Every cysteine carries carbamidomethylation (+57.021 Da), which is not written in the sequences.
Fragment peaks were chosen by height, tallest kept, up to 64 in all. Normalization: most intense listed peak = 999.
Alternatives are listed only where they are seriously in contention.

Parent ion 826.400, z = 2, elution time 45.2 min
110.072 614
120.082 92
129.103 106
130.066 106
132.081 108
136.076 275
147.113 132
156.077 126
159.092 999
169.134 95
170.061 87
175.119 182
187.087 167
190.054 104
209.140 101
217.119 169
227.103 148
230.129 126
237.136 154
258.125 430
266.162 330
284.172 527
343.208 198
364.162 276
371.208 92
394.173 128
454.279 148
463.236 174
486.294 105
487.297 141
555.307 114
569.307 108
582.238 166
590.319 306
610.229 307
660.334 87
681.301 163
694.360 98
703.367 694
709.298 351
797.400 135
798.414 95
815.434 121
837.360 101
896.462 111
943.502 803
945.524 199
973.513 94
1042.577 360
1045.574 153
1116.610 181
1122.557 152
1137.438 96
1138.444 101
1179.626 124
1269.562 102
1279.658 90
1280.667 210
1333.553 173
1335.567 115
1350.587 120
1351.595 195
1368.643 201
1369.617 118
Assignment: MDPEHVGAFVDAVHK (prob. 0.99)
Elemental formula: C73H110N20O22S; Protein: Uroporphyrinogen decarboxylase (UROD, P06132); Location: 345-359; Taxon: Homo sapiens; Neutral mass: 1650.785 Da
Ions assigned: 943.502 y9, 703.367 y13++, 110.072 imm H, 284.172 y2, 1042.577 y10, 709.298 b6, 266.162 y2-H2O, 610.229 b5, 590.319 y11++, 364.162 internal PEH, 582.238 a5, 681.301 a6, 237.136 internal HV, 454.279 y4, 227.103 internal PE, 147.113 y1, 1179.626 y11, 569.307 y5, 129.103 y1-H2O, 1269.562 b12, 209.140 internal HV-CO, 837.360 b8, 694.360 y13-H2O++, 798.414 y7-NH3, 120.082 imm F

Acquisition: Species sampled: Homo sapiens. Fragmented by HCD.